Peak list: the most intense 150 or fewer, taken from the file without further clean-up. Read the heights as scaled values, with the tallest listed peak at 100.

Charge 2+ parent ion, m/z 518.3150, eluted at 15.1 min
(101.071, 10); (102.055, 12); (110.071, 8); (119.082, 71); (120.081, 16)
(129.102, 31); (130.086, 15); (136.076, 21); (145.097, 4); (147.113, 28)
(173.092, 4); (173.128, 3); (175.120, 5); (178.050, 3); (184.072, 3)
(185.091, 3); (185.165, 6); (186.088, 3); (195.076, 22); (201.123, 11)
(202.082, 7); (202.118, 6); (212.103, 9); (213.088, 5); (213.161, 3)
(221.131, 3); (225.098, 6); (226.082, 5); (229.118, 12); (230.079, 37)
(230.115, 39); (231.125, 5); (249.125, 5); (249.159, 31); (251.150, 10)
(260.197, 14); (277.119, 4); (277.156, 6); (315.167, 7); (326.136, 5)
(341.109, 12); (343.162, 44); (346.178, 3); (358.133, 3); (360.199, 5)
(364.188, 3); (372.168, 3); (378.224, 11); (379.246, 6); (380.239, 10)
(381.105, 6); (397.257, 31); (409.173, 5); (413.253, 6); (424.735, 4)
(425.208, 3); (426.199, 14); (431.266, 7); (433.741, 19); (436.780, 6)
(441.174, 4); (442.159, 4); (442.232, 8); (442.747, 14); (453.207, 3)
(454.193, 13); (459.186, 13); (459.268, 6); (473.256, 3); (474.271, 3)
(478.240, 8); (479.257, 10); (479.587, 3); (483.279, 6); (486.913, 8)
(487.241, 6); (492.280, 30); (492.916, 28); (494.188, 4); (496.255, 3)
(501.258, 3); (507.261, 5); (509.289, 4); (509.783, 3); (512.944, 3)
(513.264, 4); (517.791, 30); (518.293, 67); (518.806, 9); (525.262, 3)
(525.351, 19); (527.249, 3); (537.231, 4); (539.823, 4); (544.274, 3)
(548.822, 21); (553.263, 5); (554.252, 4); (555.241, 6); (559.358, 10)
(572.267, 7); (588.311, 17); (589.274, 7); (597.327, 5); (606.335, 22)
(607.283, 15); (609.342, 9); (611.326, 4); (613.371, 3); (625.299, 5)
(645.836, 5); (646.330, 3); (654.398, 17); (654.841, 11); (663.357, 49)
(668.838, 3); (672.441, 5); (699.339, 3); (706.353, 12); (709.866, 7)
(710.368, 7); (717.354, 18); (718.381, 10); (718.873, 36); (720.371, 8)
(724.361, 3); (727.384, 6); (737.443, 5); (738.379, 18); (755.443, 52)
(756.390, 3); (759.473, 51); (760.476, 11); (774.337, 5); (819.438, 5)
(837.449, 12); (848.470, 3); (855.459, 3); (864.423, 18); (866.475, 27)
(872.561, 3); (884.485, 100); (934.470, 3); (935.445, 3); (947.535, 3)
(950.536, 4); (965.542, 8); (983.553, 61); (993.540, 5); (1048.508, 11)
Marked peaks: y1+ +K = 147.113 | y5+ = 431.266 | y6+ +K = 559.358 | y7+ +I = 672.441 | y8+ +S = 759.473 | y8++ = 380.239 | y9+ +I = 872.561 | y9++ = 436.780 | b2+ +YI = 277.156 | b3+ +S = 364.188 | y1-H2O+ = 129.102 | y1-NH3+ = 130.086 | b3-H2O+ = 346.178 | b4-H2O+ = 459.268 | a2+ = 249.159 | imm(Y) = 136.076 | y8+ 13C = 760.476
Candidate peptides:
* YISIKGGAVK, probability 90%
Modified residues: none; Chemical formula: C48H82N12O13; Calculated mass: 1034.6124 Da; Intensity explained: 14%; Bond coverage: 6 of 9; Species: Cellulophaga lytica; Precursor neutral mass: 1034.615 Da; Residues the ladder does not order: G6-V9
Likely also present: TQNDLVETEKHLK/3 at m/z 518.94, with b2+ = 230.115 | y2+ = 260.197 | y3+ = 397.257 | b4+ = 459.186 | y4+ = 525.351 | b5+ = 572.267 | y5+ = 654.398 | y6+ = 755.443 | y7+ = 884.485 | y8+ = 983.553

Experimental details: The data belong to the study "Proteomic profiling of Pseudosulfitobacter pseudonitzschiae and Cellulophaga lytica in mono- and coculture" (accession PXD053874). The study's record names Cellulophaga lytica and Pseudosulfitobacter pseudonitzschiae. Sample conditions: material: cells from agar colonies; medium: RMAR agar (1.2% agar). Peptides were produced with trypsin as the protease. Tandem mass spectra were obtained on Orbitrap Exploris 480 by means of HCD fragmentation.